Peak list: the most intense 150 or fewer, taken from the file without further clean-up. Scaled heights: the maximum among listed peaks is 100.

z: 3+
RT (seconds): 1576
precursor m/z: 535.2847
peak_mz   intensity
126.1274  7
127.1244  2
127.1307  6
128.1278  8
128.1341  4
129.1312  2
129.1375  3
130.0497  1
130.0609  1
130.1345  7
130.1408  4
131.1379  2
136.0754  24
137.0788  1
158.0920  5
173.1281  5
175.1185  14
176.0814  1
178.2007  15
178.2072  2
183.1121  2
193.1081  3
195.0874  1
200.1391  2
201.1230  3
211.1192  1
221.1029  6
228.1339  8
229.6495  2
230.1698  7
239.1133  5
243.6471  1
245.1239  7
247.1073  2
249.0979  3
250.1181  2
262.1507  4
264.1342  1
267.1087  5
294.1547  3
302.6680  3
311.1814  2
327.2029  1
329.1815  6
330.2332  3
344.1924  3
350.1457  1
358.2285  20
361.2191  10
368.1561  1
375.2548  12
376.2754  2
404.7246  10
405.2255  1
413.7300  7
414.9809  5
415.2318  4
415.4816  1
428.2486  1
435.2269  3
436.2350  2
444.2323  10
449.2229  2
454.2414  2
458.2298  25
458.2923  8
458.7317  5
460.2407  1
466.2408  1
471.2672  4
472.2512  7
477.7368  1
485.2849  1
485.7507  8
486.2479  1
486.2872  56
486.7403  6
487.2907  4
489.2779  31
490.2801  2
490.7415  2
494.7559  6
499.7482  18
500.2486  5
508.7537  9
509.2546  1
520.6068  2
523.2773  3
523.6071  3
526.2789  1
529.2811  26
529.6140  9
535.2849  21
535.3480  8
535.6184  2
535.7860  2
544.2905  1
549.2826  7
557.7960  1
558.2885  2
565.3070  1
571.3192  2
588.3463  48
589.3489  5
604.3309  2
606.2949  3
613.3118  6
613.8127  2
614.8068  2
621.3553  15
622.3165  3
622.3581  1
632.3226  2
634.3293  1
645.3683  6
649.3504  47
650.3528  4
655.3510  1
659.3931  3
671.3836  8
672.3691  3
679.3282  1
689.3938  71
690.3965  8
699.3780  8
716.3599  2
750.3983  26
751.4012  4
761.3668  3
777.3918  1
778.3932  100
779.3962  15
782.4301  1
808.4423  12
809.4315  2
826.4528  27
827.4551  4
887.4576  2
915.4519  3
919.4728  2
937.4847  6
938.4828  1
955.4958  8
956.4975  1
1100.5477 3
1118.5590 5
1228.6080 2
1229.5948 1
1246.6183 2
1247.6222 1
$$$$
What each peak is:
175.12  y1
262.15  y2
361.22  y3
489.28  y4
588.35  y5
689.39  y6
826.45  y7
413.73  y7(2+)
955.50  y8
1118.56  y9
1246.62  y10
358.23  b1
486.29  b2
649.35  b3
778.39  b4
915.45  b5
458.23  b5(2+)
508.75  b6(2+)
558.29  b7(2+)
622.32  b8(2+)
158.09  y1-17
245.12  y2-17
344.19  y3-17
471.27  y4-18
472.25  y4-17
571.32  y5-17
671.38  y6-18
672.37  y6-17
808.44  y7-18
809.43  y7-17
404.72  y7-18(2+)
937.48  y8-18
1100.55  y9-18
1228.61  y10-18
1229.59  y10-17
614.81  y10-18(2+)
632.32  b3-17
761.37  b4-17
449.22  b5-18(2+)
499.75  b6-18(2+)
549.28  b7-18(2+)
613.31  b8-18(2+)
330.23  a1
458.29  a2
621.36  a3
750.40  a4
887.46  a5
529.28  p-18(3+)
535.28  p(3+)
173.13  int. TV-28
183.11  int. TV-18
200.14  int. VQ-28
201.12  int. TV
211.12  int. HT-28
221.10  int. HT-18
228.13  int. VQ
239.11  int. HT
249.10  int. EH-18
267.11  int. EH
327.20  int. VQV
329.18  int. TVQ
350.15  int. EHT-18
368.16  int. EHT
428.25  int. TVQV
466.24  int. HTVQ
136.08  immonium Y
230.17  whole tag
126.13  reporter
127.12  reporter
127.13  reporter
128.13  reporter
128.13  reporter
129.13  reporter
129.14  reporter
130.13  reporter
130.14  reporter
131.14  reporter
137.08  immonium Y+i
405.23  y7-18(2+)+i
458.73  b5(2+)+i
487.29  b2+i
490.28  y4+i
500.25  b6-18(2+)+i
509.25  b6(2+)+i
529.61  p-18(3+)+i
535.62  p(3+)+i
589.35  y5+i
613.81  b8-18(2+)+i
622.36  a3+i
650.35  b3+i
690.40  y6+i
751.40  a4+i
779.40  b4+i
827.46  y7+i
938.48  y8-18+i
956.50  y8+i
1247.62  y10+i
Possible sequences:
* [+229.1629]-QQYEHTVQVSR (prob. 99%)
Modifications: a TMT 6/10/11-plex tag on the N-terminus; Chemical formula: C66[13C]4H111N20[15N]O22; Precursor neutral mass: 1602.832 Da; Order not fixed by the main ion series: none

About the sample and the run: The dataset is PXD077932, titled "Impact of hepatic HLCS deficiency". This one is from Mus musculus. Sample conditions: run type: fraction series; material: liver; genotype: Hlcs floxed; time: 24 h fasted; tmt mix: eGFP-injected control and iCre-injected Hlcs liver knockout; fraction: 9. Proteolysis: trypsin. Precursors were fragmented using HCD; instrument: Orbitrap Fusion Lumos.